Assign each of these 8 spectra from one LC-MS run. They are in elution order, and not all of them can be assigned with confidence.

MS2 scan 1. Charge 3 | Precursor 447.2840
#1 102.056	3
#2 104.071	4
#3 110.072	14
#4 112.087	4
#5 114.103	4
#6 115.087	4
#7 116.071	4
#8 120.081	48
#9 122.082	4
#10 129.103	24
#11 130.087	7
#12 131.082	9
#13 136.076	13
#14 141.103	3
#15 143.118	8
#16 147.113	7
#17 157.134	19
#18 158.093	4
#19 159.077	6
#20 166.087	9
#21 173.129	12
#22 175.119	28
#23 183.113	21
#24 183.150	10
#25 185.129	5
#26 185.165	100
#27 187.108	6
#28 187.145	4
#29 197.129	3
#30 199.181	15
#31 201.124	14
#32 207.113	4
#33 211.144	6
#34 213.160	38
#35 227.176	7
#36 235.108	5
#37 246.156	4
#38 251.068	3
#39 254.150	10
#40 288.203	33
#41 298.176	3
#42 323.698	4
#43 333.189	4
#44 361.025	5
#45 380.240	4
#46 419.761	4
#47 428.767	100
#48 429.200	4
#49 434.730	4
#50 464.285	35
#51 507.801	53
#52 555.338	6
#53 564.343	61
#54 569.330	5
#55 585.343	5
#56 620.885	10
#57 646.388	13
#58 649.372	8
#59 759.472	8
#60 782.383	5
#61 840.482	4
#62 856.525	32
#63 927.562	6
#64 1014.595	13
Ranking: {"VLLSAPLSK[+14.0157]ELR": 0.80, "VLLSAPLSKE[+14.0157]LR": 0.10}
Fragment annotation, assuming the first:
#1 102.056	3 imm E
#2 104.071	4 ?
#3 110.072	14 ?
#4 112.087	4 imm R-NH3
#5 114.103	4 ?
#6 115.087	4 ?
#7 116.071	4 ?
#8 120.081	48 ?
#9 122.082	4 ?
#10 129.103	24 ?
#11 130.087	7 ?
#12 131.082	9 int(SA-CO)
#13 136.076	13 ?
#14 141.103	3 ?
#15 143.118	8 ?
#16 147.113	7 ?
#17 157.134	19 ?
#18 158.093	4 y1-NH3
#19 159.077	6 int(SA)
#20 166.087	9 ?
#21 173.129	12 int(LS-CO)
#22 175.119	28 y1
#23 183.113	21 int(LS-H2O)
#24 183.150	10 int(PL-CO)
#25 185.129	5 ?
#26 185.165	100 a2
#27 187.108	6 ?
#28 187.145	4 ?
#29 197.129	3 ?
#30 199.181	15 int(LL-CO)
#31 201.124	14 int(LS)
#32 207.113	4 ?
#33 211.144	6 int(PL)
#34 213.160	38 b2
#35 227.176	7 int(LL)
#36 235.108	5 ?
#37 246.156	4 ?
#38 251.068	3 ?
#39 254.150	10 ?
#40 288.203	33 y2
#41 298.176	3 int(PLS)
#42 323.698	4 y5 2+
#43 333.189	4 ?
#44 361.025	5 ?
#45 380.240	4 y6 2+
#46 419.761	4 y7-H2O 2+
#47 428.767	100 y7 2+
#48 429.200	4 ?
#49 434.730	4 ?
#50 464.285	35 y8 2+
#51 507.801	53 y9 2+
#52 555.338	6 y10-H2O 2+
#53 564.343	61 y10 2+
#54 569.330	5 int(PLSK[+14.0157]E)
#55 585.343	5 ?
#56 620.885	10 y11 2+
#57 646.388	13 y5
#58 649.372	8 ?
#59 759.472	8 y6
#60 782.383	5 ?
#61 840.482	4 ?
#62 856.525	32 y7
#63 927.562	6 y8
#64 1014.595	13 y9

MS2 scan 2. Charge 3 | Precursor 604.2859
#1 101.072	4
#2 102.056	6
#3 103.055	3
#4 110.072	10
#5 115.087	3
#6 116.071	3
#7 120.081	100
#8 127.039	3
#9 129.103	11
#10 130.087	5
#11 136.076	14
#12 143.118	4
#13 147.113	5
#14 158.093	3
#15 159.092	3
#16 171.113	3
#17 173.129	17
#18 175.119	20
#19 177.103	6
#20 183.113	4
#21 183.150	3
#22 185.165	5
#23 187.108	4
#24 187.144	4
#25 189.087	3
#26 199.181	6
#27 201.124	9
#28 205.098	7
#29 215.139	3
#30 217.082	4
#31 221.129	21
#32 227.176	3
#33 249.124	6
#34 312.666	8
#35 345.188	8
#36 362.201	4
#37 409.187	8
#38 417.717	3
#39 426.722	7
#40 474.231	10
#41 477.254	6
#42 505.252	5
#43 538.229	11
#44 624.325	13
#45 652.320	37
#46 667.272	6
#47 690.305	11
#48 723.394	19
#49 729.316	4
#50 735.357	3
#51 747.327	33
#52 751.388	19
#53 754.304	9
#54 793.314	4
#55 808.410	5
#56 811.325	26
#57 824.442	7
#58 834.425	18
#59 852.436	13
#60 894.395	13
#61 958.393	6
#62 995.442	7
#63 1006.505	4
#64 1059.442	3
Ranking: {"SRGFGFVTFGSEESM[+15.9949]R as its M+1 isotope": 0.99}
Mods: oxidation on M15
Molecular formula: C78H116N22O26S
Bonds covered: 10 of 15
Fragment annotation:
#1 101.072	4 ?
#2 102.056	6 imm E
#3 103.055	3 ?
#4 110.072	10 ?
#5 115.087	3 ?
#6 116.071	3 ?
#7 120.081	100 imm F
#8 127.039	3 ?
#9 129.103	11 ?
#10 130.087	5 ?
#11 136.076	14 ?
#12 143.118	4 ?
#13 147.113	5 ?
#14 158.093	3 y1-NH3
#15 159.092	3 ?
#16 171.113	3 ?
#17 173.129	17 int(VT-CO)
#18 175.119	20 y1
#19 177.103	6 ?
#20 183.113	4 int(VT-H2O)
#21 183.150	3 ?
#22 185.165	5 ?
#23 187.108	4 ?
#24 187.144	4 ?
#25 189.087	3 int(SE-CO)
#26 199.181	6 ?
#27 201.124	9 int(VT)
#28 205.098	7 y3 2+
#29 215.139	3 ?
#30 217.082	4 int(SE)
#31 221.129	21 int(TF-CO)
#32 227.176	3 ?
#33 249.124	6 int(TF)
#34 312.666	8 ?
#35 345.188	8 y3-CH4SO
#36 362.201	4 ?
#37 409.187	8 y3
#38 417.717	3 b8-H2O 2+
#39 426.722	7 b8 2+
#40 474.231	10 y4-CH4SO
#41 477.254	6 a5
#42 505.252	5 b5
#43 538.229	11 y4
#44 624.325	13 a6
#45 652.320	37 b6
#46 667.272	6 y5
#47 690.305	11 y6-CH4SO
#48 723.394	19 a7
#49 729.316	4 ?
#50 735.357	3 ?
#51 747.327	33 y7-CH4SO
#52 751.388	19 b7
#53 754.304	9 y6
#54 793.314	4 y7-H2O
#55 808.410	5 ?
#56 811.325	26 y7
#57 824.442	7 a8
#58 834.425	18 b8-H2O
#59 852.436	13 b8
#60 894.395	13 y8-CH4SO
#61 958.393	6 y8
#62 995.442	7 y9-CH4SO
#63 1006.505	4 ?
#64 1059.442	3 y9

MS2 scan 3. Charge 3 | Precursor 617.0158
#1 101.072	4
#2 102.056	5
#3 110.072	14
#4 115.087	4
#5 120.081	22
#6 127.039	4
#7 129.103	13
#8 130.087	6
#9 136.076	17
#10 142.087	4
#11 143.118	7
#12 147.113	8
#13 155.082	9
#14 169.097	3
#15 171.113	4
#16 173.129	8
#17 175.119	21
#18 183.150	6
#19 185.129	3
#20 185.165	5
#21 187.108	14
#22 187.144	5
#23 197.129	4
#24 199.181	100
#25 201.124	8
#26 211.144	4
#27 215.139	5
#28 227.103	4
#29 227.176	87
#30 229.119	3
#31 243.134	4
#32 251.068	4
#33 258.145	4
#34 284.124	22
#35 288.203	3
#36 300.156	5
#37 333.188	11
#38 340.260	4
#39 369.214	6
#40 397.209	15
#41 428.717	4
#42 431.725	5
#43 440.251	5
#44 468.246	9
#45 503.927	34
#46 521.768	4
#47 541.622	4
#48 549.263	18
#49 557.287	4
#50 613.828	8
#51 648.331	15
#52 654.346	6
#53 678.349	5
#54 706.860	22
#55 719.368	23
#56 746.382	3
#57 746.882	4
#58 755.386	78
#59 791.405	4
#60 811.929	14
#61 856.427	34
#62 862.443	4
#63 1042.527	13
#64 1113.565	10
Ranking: {"LILPGELAK[+58.0055]HAVSEGTR": 0.75}
Fragment annotation:
#1 101.072	4 ?
#2 102.056	5 imm E
#3 110.072	14 imm H
#4 115.087	4 ?
#5 120.081	22 ?
#6 127.039	4 ?
#7 129.103	13 ?
#8 130.087	6 ?
#9 136.076	17 ?
#10 142.087	4 ?
#11 143.118	7 int(AV-CO)
#12 147.113	8 ?
#13 155.082	9 int(PG)
#14 169.097	3 int(VS-H2O)
#15 171.113	4 int(AV)
#16 173.129	8 ?
#17 175.119	21 y1
#18 183.150	6 int(LP-CO)
#19 185.129	3 int(LA)
#20 185.165	5 ?
#21 187.108	14 int(VS)
#22 187.144	5 ?
#23 197.129	4 ?
#24 199.181	100 a2
#25 201.124	8 ?
#26 211.144	4 int(LP)
#27 215.139	5 int(EL-CO)
#28 227.103	4 ?
#29 227.176	87 b2
#30 229.119	3 ?
#31 243.134	4 int(EL)
#32 251.068	4 ?
#33 258.145	4 int(AK[+58.0055])
#34 284.124	22 int(PGE)
#35 288.203	3 ?
#36 300.156	5 int(GEL)
#37 333.188	11 y3
#38 340.260	4 b3
#39 369.214	6 ?
#40 397.209	15 int(LPGE)
#41 428.717	4 y8 2+
#42 431.725	5 ?
#43 440.251	5 ?
#44 468.246	9 int(PGELA)
#45 503.927	34 y14 3+
#46 521.768	4 y9 2+
#47 541.622	4 y15 3+
#48 549.263	18 y5
#49 557.287	4 y10 2+
#50 613.828	8 y11 2+
#51 648.331	15 y6
#52 654.346	6 int(PGELAK[+58.0055])
#53 678.349	5 y12 2+
#54 706.860	22 y13 2+
#55 719.368	23 y7
#56 746.382	3 y14-H2O 2+
#57 746.882	4 y14-H2O 2+ isotope
#58 755.386	78 y14 2+
#59 791.405	4 ?
#60 811.929	14 y15 2+
#61 856.427	34 y8
#62 862.443	4 ?
#63 1042.527	13 y9
#64 1113.565	10 y10

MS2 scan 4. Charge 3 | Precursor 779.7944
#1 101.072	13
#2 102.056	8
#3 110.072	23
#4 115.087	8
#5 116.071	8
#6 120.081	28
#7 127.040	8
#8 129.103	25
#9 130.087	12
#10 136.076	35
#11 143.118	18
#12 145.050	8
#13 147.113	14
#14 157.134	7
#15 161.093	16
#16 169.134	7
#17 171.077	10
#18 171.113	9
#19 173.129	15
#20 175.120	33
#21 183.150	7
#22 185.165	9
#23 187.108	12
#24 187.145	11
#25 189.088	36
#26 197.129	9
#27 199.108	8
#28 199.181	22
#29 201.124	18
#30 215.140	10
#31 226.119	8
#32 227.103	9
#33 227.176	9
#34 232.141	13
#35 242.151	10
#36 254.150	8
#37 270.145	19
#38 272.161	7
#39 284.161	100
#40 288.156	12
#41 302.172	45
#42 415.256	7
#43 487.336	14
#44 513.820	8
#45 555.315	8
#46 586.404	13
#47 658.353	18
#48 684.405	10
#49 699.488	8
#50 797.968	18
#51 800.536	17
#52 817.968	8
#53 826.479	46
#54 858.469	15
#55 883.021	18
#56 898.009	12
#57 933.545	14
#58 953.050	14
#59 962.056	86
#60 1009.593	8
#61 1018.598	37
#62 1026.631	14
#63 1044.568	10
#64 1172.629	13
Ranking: {"TSIIGTIGPK[+14.0157]TNNPETLVALRK": 0.80}
Fragment annotation:
#1 101.072	13 ?
#2 102.056	8 imm E
#3 110.072	23 ?
#4 115.087	8 ?
#5 116.071	8 ?
#6 120.081	28 ?
#7 127.040	8 ?
#8 129.103	25 y1-H2O
#9 130.087	12 y1-NH3
#10 136.076	35 ?
#11 143.118	18 int(IG-CO)
#12 145.050	8 ?
#13 147.113	14 y1
#14 157.134	7 ?
#15 161.093	16 a2
#16 169.134	7 ?
#17 171.077	10 b2-H2O
#18 171.113	9 int(IG)
#19 173.129	15 int(SI-CO)
#20 175.120	33 ?
#21 183.150	7 ?
#22 185.165	9 ?
#23 187.108	12 ?
#24 187.145	11 int(TI-CO)
#25 189.088	36 b2
#26 197.129	9 int(TI-H2O)
#27 199.108	8 int(PE-CO)
#28 199.181	22 int(II-CO)
#29 201.124	18 int(SI)
#30 215.140	10 int(TI)
#31 226.119	8 ?
#32 227.103	9 int(PE)
#33 227.176	9 int(II)
#34 232.141	13 ?
#35 242.151	10 ?
#36 254.150	8 int(IGT-H2O)
#37 270.145	19 ?
#38 272.161	7 int(IGT)
#39 284.161	100 b3-H2O
#40 288.156	12 ?
#41 302.172	45 b3
#42 415.256	7 b4
#43 487.336	14 y4
#44 513.820	8 y9 2+
#45 555.315	8 b6-H2O
#46 586.404	13 y5
#47 658.353	18 ?
#48 684.405	10 ?
#49 699.488	8 y6
#50 797.968	18 y14 2+
#51 800.536	17 y7
#52 817.968	8 y15-NH3 2+
#53 826.479	46 y15 2+
#54 858.469	15 ?
#55 883.021	18 y16 2+
#56 898.009	12 ?
#57 933.545	14 y17 2+
#58 953.050	14 y18-H2O 2+
#59 962.056	86 y18 2+
#60 1009.593	8 ?
#61 1018.598	37 y19 2+
#62 1026.631	14 y9
#63 1044.568	10 ?
#64 1172.629	13 ?

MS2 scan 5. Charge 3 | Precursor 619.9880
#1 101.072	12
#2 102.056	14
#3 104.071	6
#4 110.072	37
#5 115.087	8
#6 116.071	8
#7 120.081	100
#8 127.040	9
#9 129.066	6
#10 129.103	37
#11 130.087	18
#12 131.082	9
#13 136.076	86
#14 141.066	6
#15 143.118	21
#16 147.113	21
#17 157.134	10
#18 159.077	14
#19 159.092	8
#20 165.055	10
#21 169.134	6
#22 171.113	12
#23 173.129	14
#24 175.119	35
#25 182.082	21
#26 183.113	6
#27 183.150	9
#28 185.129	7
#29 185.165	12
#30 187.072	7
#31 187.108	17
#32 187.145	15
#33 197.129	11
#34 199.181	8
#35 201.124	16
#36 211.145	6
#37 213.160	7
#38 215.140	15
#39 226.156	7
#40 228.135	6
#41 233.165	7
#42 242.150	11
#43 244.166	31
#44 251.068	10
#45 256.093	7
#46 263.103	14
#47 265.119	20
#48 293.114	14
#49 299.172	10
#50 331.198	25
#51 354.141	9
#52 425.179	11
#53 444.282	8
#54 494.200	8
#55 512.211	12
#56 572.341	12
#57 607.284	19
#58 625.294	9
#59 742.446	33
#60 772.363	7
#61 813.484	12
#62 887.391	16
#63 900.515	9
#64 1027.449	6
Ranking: {"DTHASIFDASAGIQLSPK": 0.99}
Mods: none
Molecular formula: C81H128N22O28
Bonds covered: 14 of 17
Protein match: Glyceraldehyde-3-phosphate dehydrogenase 1 (TDH1, P00360)
Fragment annotation:
#1 101.072	12 imm Q
#2 102.056	14 ?
#3 104.071	6 ?
#4 110.072	37 imm H
#5 115.087	8 ?
#6 116.071	8 ?
#7 120.081	100 imm F
#8 127.040	9 ?
#9 129.066	6 int(AG)
#10 129.103	37 y1-H2O
#11 130.087	18 y1-NH3
#12 131.082	9 int(AS-CO)
#13 136.076	86 ?
#14 141.066	6 int(AS-H2O)
#15 143.118	21 int(GI-CO)
#16 147.113	21 y1
#17 157.134	10 ?
#18 159.077	14 int(AS)
#19 159.092	8 ?
#20 165.055	10 ?
#21 169.134	6 ?
#22 171.113	12 int(GI)
#23 173.129	14 int(SI-CO)
#24 175.119	35 ?
#25 182.082	21 ?
#26 183.113	6 int(SI-H2O)
#27 183.150	9 ?
#28 185.129	7 ?
#29 185.165	12 ?
#30 187.072	7 int(DA)
#31 187.108	17 ?
#32 187.145	15 ?
#33 197.129	11 ?
#34 199.181	8 ?
#35 201.124	16 int(SI)
#36 211.145	6 ?
#37 213.160	7 ?
#38 215.140	15 ?
#39 226.156	7 y2-H2O
#40 228.135	6 ?
#41 233.165	7 ?
#42 242.150	11 int(IQ)
#43 244.166	31 y2
#44 251.068	10 ?
#45 256.093	7 ?
#46 263.103	14 int(FD)
#47 265.119	20 ?
#48 293.114	14 ?
#49 299.172	10 int(GIQ)
#50 331.198	25 y3
#51 354.141	9 b3
#52 425.179	11 b4
#53 444.282	8 y4
#54 494.200	8 b5-H2O
#55 512.211	12 b5
#56 572.341	12 y5
#57 607.284	19 b6-H2O
#58 625.294	9 b6
#59 742.446	33 y7
#60 772.363	7 b7
#61 813.484	12 y8
#62 887.391	16 b8
#63 900.515	9 y9
#64 1027.449	6 b10-H2O

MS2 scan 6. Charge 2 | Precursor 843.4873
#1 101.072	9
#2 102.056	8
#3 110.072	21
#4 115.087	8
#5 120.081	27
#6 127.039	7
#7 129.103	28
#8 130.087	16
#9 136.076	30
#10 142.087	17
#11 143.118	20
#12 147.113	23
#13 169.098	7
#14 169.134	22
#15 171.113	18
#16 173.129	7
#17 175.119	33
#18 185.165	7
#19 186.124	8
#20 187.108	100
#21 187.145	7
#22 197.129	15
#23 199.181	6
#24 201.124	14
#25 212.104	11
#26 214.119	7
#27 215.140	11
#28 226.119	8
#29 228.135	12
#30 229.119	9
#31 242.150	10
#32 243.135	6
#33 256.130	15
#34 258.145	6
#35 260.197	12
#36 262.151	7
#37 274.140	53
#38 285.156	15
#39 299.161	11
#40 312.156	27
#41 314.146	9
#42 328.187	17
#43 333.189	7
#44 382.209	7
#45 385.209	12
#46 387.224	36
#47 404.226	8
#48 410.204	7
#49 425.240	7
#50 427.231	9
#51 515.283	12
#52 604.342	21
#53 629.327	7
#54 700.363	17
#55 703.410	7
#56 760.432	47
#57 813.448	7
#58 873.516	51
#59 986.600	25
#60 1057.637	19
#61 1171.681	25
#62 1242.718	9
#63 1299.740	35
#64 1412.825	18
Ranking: {"SK[+58.0055]LGANAILGVSLAASR": 0.70}
Fragment annotation:
#1 101.072	9 ?
#2 102.056	8 ?
#3 110.072	21 ?
#4 115.087	8 ?
#5 120.081	27 ?
#6 127.039	7 ?
#7 129.103	28 ?
#8 130.087	16 ?
#9 136.076	30 ?
#10 142.087	17 ?
#11 143.118	20 int(LG-CO)
#12 147.113	23 ?
#13 169.098	7 int(VS-H2O)
#14 169.134	22 ?
#15 171.113	18 int(LG)
#16 173.129	7 int(SL-CO)
#17 175.119	33 y1
#18 185.165	7 ?
#19 186.124	8 ?
#20 187.108	100 int(VS)
#21 187.145	7 ?
#22 197.129	15 ?
#23 199.181	6 ?
#24 201.124	14 int(SL)
#25 212.104	11 ?
#26 214.119	7 ?
#27 215.140	11 ?
#28 226.119	8 ?
#29 228.135	12 ?
#30 229.119	9 ?
#31 242.150	10 int(LGA)
#32 243.135	6 ?
#33 256.130	15 b2-H2O
#34 258.145	6 ?
#35 260.197	12 ?
#36 262.151	7 y2
#37 274.140	53 b2
#38 285.156	15 ?
#39 299.161	11 ?
#40 312.156	27 ?
#41 314.146	9 int(GANA)
#42 328.187	17 ?
#43 333.189	7 y3
#44 382.209	7 ?
#45 385.209	12 ?
#46 387.224	36 b3
#47 404.226	8 y4
#48 410.204	7 ?
#49 425.240	7 ?
#50 427.231	9 ?
#51 515.283	12 b5
#52 604.342	21 y6
#53 629.327	7 b6
#54 700.363	17 b7
#55 703.410	7 y7
#56 760.432	47 y8
#57 813.448	7 b8
#58 873.516	51 y9
#59 986.600	25 y10
#60 1057.637	19 y11
#61 1171.681	25 y12
#62 1242.718	9 y13
#63 1299.740	35 y14
#64 1412.825	18 y15

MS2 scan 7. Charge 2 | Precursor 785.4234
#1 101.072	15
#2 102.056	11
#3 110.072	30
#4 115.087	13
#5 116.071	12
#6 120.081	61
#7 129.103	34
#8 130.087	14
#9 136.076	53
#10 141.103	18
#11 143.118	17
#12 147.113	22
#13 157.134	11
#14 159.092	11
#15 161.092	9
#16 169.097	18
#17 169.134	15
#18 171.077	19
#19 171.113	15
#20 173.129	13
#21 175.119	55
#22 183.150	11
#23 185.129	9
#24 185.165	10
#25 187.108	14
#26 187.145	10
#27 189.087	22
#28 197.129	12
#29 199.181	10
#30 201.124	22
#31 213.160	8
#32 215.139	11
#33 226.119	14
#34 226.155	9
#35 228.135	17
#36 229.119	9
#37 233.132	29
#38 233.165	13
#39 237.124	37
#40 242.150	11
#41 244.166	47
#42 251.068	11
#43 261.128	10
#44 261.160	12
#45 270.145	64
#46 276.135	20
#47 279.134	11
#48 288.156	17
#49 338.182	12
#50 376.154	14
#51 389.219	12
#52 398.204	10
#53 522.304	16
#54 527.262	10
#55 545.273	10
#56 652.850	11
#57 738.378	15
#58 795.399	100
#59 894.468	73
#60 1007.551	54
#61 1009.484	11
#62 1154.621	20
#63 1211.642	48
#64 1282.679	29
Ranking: {"STVAGFLVGSEALYR": 0.99}
Mods: none
Molecular formula: C71H112N18O22
Bonds covered: 11 of 14
Protein match: Glucan 1,3-beta-glucosidase (BGL2, P15703)
Fragment annotation:
#1 101.072	15 ?
#2 102.056	11 imm E
#3 110.072	30 ?
#4 115.087	13 ?
#5 116.071	12 ?
#6 120.081	61 imm F
#7 129.103	34 ?
#8 130.087	14 ?
#9 136.076	53 imm Y
#10 141.103	18 ?
#11 143.118	17 int(VA-CO)
#12 147.113	22 ?
#13 157.134	11 int(AL-CO)
#14 159.092	11 ?
#15 161.092	9 a2
#16 169.097	18 ?
#17 169.134	15 ?
#18 171.077	19 b2-H2O
#19 171.113	15 int(VA)
#20 173.129	13 int(TV-CO)
#21 175.119	55 y1
#22 183.150	11 ?
#23 185.129	9 int(AL)
#24 185.165	10 int(LV-CO)
#25 187.108	14 ?
#26 187.145	10 ?
#27 189.087	22 b2
#28 197.129	12 ?
#29 199.181	10 ?
#30 201.124	22 int(TV)
#31 213.160	8 int(LV)
#32 215.139	11 ?
#33 226.119	14 ?
#34 226.155	9 ?
#35 228.135	17 int(VAG)
#36 229.119	9 ?
#37 233.132	29 ?
#38 233.165	13 int(FL-CO)
#39 237.124	37 ?
#40 242.150	11 ?
#41 244.166	47 ?
#42 251.068	11 ?
#43 261.128	10 ?
#44 261.160	12 int(FL)
#45 270.145	64 b3-H2O
#46 276.135	20 int(AGF)
#47 279.134	11 ?
#48 288.156	17 b3
#49 338.182	12 y2
#50 376.154	14 ?
#51 389.219	12 int(AGFL)
#52 398.204	10 y7 2+
#53 522.304	16 y4
#54 527.262	10 ?
#55 545.273	10 b6-H2O
#56 652.850	11 ?
#57 738.378	15 y6
#58 795.399	100 y7
#59 894.468	73 y8
#60 1007.551	54 y9
#61 1009.484	11 ?
#62 1154.621	20 y10
#63 1211.642	48 y11
#64 1282.679	29 y12

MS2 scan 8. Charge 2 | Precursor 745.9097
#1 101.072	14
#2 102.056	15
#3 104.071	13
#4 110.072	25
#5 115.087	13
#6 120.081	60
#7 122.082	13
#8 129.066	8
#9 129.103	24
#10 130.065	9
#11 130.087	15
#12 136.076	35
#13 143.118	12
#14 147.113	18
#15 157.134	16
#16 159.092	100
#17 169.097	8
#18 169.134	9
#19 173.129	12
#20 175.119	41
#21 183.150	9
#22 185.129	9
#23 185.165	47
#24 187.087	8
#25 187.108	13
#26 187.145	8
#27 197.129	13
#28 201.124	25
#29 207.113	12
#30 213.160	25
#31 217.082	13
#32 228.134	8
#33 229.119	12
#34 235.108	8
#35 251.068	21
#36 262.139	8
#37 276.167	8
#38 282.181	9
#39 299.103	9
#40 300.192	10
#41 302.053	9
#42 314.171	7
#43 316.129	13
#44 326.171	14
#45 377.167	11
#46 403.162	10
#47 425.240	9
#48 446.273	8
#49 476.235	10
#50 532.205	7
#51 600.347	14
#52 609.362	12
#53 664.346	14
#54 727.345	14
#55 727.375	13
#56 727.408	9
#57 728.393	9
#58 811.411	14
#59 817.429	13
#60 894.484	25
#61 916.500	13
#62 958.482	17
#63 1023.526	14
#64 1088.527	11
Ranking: {"VLSFQVLEVVDDK": 0.90}
Mods: none
Molecular formula: C68H111N15O22
Bonds covered: 7 of 12
Protein match: Pyruvate kinase 1 (CDC19, P00549)
Fragment annotation:
#1 101.072	14 imm Q
#2 102.056	15 imm E
#3 104.071	13 ?
#4 110.072	25 ?
#5 115.087	13 ?
#6 120.081	60 imm F
#7 122.082	13 ?
#8 129.066	8 ?
#9 129.103	24 y1-H2O
#10 130.065	9 ?
#11 130.087	15 y1-NH3
#12 136.076	35 ?
#13 143.118	12 ?
#14 147.113	18 y1
#15 157.134	16 ?
#16 159.092	100 ?
#17 169.097	8 ?
#18 169.134	9 ?
#19 173.129	12 ?
#20 175.119	41 ?
#21 183.150	9 ?
#22 185.129	9 ?
#23 185.165	47 a2
#24 187.087	8 ?
#25 187.108	13 ?
#26 187.145	8 ?
#27 197.129	13 ?
#28 201.124	25 ?
#29 207.113	12 ?
#30 213.160	25 b2
#31 217.082	13 ?
#32 228.134	8 ?
#33 229.119	12 ?
#34 235.108	8 ?
#35 251.068	21 ?
#36 262.139	8 y2
#37 276.167	8 ?
#38 282.181	9 b3-H2O
#39 299.103	9 ?
#40 300.192	10 b3
#41 302.053	9 ?
#42 314.171	7 int(VVD)
#43 316.129	13 ?
#44 326.171	14 ?
#45 377.167	11 y3
#46 403.162	10 ?
#47 425.240	9 ?
#48 446.273	8 ?
#49 476.235	10 y4
#50 532.205	7 ?
#51 600.347	14 ?
#52 609.362	12 ?
#53 664.346	14 ?
#54 727.345	14 ?
#55 727.375	13 ?
#56 727.408	9 ?
#57 728.393	9 ?
#58 811.411	14 ?
#59 817.429	13 y7
#60 894.484	25 ?
#61 916.500	13 ?
#62 958.482	17 ?
#63 1023.526	14 ?
#64 1088.527	11 ?

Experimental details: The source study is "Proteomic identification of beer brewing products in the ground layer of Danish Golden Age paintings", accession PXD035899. Palaeoproteomic analysis of the ground layer of canvas paintings from the Danish Golden Age, to identify the protein-based materials used. Samples from ten paintings were digested and measured by LC-MS/MS alongside laboratory blanks, and the data were also processed with a metabolomics workflow. Sample conditions: material: painting ground layer (canvas). Enzyme: trypsin. For these measurements the instrument was Q Exactive HF and fragmentation was done by HCD.